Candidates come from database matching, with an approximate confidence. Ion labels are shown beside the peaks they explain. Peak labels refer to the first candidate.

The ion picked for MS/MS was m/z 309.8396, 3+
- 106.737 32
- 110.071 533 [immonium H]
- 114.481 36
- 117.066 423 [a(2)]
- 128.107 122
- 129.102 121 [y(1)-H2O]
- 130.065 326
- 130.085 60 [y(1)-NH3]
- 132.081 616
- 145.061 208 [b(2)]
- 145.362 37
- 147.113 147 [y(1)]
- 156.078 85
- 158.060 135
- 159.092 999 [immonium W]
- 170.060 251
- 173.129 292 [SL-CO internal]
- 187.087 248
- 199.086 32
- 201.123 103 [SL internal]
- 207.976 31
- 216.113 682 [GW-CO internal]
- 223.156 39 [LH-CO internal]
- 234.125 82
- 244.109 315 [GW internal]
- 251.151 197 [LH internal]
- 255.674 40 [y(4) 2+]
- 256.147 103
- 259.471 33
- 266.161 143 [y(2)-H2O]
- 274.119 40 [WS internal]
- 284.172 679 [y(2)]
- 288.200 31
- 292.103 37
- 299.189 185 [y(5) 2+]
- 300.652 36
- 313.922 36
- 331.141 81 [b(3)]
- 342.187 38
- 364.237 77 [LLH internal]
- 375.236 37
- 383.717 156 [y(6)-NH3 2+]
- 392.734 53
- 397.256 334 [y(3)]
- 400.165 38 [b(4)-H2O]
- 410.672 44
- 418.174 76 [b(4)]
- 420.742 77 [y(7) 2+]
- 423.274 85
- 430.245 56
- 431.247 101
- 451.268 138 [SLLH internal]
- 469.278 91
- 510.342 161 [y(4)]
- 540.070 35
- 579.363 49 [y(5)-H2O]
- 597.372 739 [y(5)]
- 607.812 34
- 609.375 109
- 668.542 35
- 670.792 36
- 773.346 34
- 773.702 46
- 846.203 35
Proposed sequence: SGWSLLHK (prob. 99%)
PTMs: none
Formula: C43H66N12O11
Calculated mass: 926.4974 Da
Matched intensity: 69%
From protein: Rabankyrin-5 (ANKFY1, Q9P2R3)
Location: 288-295
Observed mass: 926.497 Da
Order not shown by the fragments: none

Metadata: Sampled organism(s): Homo sapiens. Enzymatic digestion was performed using trypsin. Method used for fragmentation: HCD.